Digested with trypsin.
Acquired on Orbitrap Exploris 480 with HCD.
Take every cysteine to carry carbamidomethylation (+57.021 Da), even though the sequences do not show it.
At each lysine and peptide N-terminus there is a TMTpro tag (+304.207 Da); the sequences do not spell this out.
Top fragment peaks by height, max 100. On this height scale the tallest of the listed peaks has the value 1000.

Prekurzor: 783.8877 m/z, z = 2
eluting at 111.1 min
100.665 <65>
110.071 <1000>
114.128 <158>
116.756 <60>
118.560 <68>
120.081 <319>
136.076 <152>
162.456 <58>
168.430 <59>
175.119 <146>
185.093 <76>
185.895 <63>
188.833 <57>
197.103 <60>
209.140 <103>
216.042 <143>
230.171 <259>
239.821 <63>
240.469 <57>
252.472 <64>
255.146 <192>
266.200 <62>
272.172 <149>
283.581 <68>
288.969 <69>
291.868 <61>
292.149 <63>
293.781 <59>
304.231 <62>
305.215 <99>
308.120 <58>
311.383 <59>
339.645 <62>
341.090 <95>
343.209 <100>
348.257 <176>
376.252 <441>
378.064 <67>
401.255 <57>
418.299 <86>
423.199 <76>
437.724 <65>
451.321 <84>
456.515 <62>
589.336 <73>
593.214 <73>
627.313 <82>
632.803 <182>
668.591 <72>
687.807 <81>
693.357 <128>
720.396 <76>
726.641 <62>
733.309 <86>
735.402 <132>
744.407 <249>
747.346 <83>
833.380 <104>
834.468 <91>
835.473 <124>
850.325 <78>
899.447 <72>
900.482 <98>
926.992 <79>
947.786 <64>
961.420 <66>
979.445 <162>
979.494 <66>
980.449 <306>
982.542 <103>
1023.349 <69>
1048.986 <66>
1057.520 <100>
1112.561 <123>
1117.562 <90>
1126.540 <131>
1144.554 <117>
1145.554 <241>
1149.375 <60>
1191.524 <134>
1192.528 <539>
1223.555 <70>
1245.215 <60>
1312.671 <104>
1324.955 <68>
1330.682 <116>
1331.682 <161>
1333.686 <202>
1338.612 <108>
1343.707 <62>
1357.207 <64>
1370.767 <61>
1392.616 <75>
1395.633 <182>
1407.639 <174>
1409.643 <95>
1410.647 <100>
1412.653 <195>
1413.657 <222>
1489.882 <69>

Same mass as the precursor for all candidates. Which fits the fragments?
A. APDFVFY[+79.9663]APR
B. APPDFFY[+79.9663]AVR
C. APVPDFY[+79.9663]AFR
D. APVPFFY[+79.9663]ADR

Answer: A
Matched b and y ions by option: 9 for A, 3 for B, 3 for C and 3 for D.

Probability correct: 0.99
Fragment matches:
175.119	y1+
272.172	y2+
343.209	y3+
733.309	y5+
979.445	y7+
1191.524	y9+
376.252	b1+
735.402	b4+
834.468	b5+
255.146	y2-NH3+
348.257	a1+
120.081	F immonium
136.076	Y immonium
216.042	Y(ph) immonium
305.215	whole tag